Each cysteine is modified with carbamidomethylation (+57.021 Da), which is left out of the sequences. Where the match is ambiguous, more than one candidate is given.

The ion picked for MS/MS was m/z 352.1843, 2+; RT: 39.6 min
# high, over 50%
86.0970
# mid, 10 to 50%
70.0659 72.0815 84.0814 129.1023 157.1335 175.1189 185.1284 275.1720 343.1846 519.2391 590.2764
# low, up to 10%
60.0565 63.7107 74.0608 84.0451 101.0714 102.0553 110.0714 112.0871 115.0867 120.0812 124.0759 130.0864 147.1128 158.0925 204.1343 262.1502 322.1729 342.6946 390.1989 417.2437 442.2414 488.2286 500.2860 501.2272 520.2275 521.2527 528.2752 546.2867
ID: LAEDAGK
Conf.: secure, 99%
Next best: none
Modifications: none
Theoretical neutral mass: 702.3548 Da
Mass error: -1.1 ppm
Explained intensity: 61%
Bonds covered: 6 of 6
Order taken from the database: none
Matched peaks: 84.0451 is immonium E-H2O, 84.0814 is immonium K-NH3, 86.0970 is immonium L/I, 102.0553 is immonium E, 129.1023 is y1-H2O, 130.0864 is y1-NH3, 147.1128 is y1, 157.1335 is a2, 185.1284 is b2, 204.1343 is y2, 275.1720 is y3, 390.1989 is y4, 501.2272 is y5-H2O, 519.2391 is y5, 590.2764 is y6

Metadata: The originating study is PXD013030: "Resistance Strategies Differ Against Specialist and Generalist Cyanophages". Sample details: organism: Synechococcus; treatment: uninfected. The digesting enzyme was trypsin. Instrument and fragmentation method: Q Exactive, HCD.